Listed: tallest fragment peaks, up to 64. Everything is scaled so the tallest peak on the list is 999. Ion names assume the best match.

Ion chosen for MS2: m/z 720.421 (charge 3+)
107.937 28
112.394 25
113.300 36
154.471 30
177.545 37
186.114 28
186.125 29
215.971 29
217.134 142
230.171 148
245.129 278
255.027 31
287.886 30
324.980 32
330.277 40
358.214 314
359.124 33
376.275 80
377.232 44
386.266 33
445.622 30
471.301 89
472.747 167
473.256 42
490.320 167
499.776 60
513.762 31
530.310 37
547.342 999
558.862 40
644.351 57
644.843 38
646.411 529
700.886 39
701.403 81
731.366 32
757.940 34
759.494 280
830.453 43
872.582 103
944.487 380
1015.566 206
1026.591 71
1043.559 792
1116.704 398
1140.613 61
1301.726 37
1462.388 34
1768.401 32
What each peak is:
y3: 547.342
b7: 1043.559
y4: 646.411
y8: 1116.704
b6: 944.487
internal PFL: 358.214
y5: 759.494
internal PF: 245.129
a7: 1015.566
y2: 490.320
b6 2+: 472.747
tag ion: 230.171
internal PF-CO: 217.134
y6: 872.582
internal PFLL: 471.301
b4: 701.403
y1: 376.275
b8: 1140.613
b9 2+: 644.351
b5: 830.453
y8 2+: 558.862
b10 2+: 700.886
y3-NH3: 530.310
internal DEN: 359.124
b7-NH3 2+: 513.762
Candidate: VK[+229.1629]EDENVPFLLVGNK[+229.1629]
P(correct): 99%
Modifications: a TMT 6/10/11-plex tag on K2 and a TMT 6/10/11-plex tag on K15 | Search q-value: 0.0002 | Observed mass: 2158.241 Da | Residues whose order the peaks leave open: V1-D4

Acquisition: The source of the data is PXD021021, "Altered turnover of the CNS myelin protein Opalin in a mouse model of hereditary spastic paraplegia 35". Material from Mus musculus was analysed. The sample: material: brain myelin; mixed conditions: wild type and FA2H knockout at 6, 13 and 17 months. Digestion enzyme: trypsin. Spectrometer: LTQ Orbitrap Velos. Multiply charged fragments may be listed at their singly charged m/z, since the data were charge-deconvoluted.